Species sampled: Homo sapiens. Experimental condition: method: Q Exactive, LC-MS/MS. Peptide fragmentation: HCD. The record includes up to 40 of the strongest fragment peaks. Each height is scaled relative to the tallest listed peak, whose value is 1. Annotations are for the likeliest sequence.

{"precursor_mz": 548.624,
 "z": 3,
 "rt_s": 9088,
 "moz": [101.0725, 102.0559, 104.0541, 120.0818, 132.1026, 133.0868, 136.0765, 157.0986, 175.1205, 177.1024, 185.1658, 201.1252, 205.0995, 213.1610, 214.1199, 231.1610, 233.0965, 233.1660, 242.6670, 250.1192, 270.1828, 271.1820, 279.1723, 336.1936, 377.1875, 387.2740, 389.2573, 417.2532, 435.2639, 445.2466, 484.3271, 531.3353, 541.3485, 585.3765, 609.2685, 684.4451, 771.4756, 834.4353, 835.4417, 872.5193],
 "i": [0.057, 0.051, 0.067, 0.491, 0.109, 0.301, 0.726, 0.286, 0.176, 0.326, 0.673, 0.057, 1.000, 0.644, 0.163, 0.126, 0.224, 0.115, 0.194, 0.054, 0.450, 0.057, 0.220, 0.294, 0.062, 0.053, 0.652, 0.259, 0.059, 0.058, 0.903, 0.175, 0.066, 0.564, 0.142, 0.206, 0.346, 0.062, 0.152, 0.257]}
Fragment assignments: y1 +R 175.1205; y3 +VL 387.2740; y4 +P 484.3271; y4++ 242.6670; y5 +T 585.3765; y6 +V 684.4451; y7 +S 771.4756; y8 +T 872.5193; b2 +TM 233.0965; b5 +VNY 609.2685; a2 205.0995; VL-CO internal 185.1658; VT internal 201.1252; VL internal 213.1610; VN internal 214.1199; imm(M) 104.0541; imm(Y) 136.0765
Proposed peptides:
1) TMVNYYTSVTPVLR (99%)
Modifications: none; Monoisotopic mass: 1642.8389 Da; Intensity explained: 59%; Bonds covered: 9 of 13; From protein: Polypyrimidine tract-binding protein 1 (PTBP1, P26599); Protein positions: 109-122; Observed mass: 1642.850 Da; Stretches of unproven order: T1-M2, V3-Y5, V12-L13